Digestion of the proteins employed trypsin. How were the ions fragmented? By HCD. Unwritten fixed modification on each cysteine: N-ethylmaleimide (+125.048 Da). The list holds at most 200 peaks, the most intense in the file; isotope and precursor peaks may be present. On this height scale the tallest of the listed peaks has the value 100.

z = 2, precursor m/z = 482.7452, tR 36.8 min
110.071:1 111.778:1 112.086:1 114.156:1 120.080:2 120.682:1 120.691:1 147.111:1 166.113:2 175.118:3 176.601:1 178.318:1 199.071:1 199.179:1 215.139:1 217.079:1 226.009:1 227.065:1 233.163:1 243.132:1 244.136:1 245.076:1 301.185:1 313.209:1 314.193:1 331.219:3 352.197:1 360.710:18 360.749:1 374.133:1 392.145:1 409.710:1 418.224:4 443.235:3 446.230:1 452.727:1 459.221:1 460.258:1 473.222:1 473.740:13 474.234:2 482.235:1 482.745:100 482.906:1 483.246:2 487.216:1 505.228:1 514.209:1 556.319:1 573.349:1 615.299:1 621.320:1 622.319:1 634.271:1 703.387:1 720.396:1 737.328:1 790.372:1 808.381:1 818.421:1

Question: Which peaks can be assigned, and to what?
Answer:
| m/z | ion |
|---|---|
| 175.118 | y1 |
| 331.219 | y2 |
| 460.258 | y3 |
| 573.349 | y4 |
| 360.710 | y5++ |
| 418.224 | y6++ |
| 245.076 | b2 |
| 392.145 | b3 |
| 505.228 | b4 |
| 634.271 | b5 |
| 790.372 | b6 |
| 313.209 | y2-H2O |
| 314.193 | y2-NH3 |
| 443.235 | y3-NH3 |
| 556.319 | y4-NH3 |
| 703.387 | y5-NH3 |
| 352.197 | y5-NH3++ |
| 818.421 | y6-NH3 |
| 409.710 | y6-NH3++ |
| 227.065 | b2-H2O |
| 374.133 | b3-H2O |
| 487.216 | b4-H2O |
| 217.079 | a2 |
| 473.740 | prec-H2O++ |
| 474.234 | prec-NH3++ |
| 482.745 | prec++ |
| 215.139 | LE-CO internal |
| 243.132 | LE internal |
| 112.086 | imm R-NH3 |
| 120.080 | imm F |
| 483.246 | prec++ M+1 |

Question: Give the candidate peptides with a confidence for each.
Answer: EDFLERR (0.99)

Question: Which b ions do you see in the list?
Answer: b2, b3, b4, b5 and b6.